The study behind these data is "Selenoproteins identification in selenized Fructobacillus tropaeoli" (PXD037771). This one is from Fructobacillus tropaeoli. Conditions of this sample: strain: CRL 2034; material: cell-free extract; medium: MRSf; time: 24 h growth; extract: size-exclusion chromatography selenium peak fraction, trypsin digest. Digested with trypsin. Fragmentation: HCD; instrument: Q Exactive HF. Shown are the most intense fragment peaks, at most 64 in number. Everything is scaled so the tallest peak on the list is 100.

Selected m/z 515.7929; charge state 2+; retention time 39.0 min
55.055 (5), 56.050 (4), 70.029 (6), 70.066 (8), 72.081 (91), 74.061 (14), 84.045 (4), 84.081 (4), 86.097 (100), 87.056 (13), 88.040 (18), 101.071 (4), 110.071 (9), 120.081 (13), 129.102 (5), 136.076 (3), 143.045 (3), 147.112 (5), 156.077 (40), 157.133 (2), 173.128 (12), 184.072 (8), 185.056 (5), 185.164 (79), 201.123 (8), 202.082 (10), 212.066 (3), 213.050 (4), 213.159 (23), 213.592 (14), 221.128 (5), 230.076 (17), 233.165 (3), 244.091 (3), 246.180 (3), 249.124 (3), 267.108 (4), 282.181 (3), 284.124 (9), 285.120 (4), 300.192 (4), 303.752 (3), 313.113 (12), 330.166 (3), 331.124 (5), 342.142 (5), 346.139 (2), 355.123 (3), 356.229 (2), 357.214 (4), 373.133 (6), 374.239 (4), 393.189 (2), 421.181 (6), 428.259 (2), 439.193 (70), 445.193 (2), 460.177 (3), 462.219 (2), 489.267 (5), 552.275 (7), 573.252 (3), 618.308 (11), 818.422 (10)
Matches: {"VLSIEDQVK": 0.99}
Error: +0.6 ppm
Matched intensity: 55%
Cleavages seen: 7 of 8
Organism: Fructobacillus tropaeoli
Precursor neutral mass: 1029.571 Da
Order not fixed by the main ion series: V1-L2
Annotation: immonium V at 72.08, immonium E-H2O at 84.05, immonium K-NH3 at 84.08, immonium L/I at 86.10, immonium D at 88.04, immonium Q at 101.07, y1-H2O at 129.10, y1 at 147.11, internal LS-CO at 173.13, a2 at 185.16, internal LS at 201.12, b2 at 213.16, internal DQ at 244.09, y2 at 246.18, b3-H2O at 282.18, b3 at 300.19, internal SIE at 330.17, internal EDQ-H2O at 355.12, y3-H2O at 356.23, y3-NH3 at 357.21, internal EDQ at 373.13, y3 at 374.24, internal SIED at 445.19, y4 at 489.27, y5 at 618.31, y7 at 818.42
Probably co-isolated: NDTFIPGEH [z=2] - y1 at 156.08, b2 at 230.08, y2 at 285.12, b3 at 331.12, y3 at 342.14, y4 at 439.19, y5 at 552.28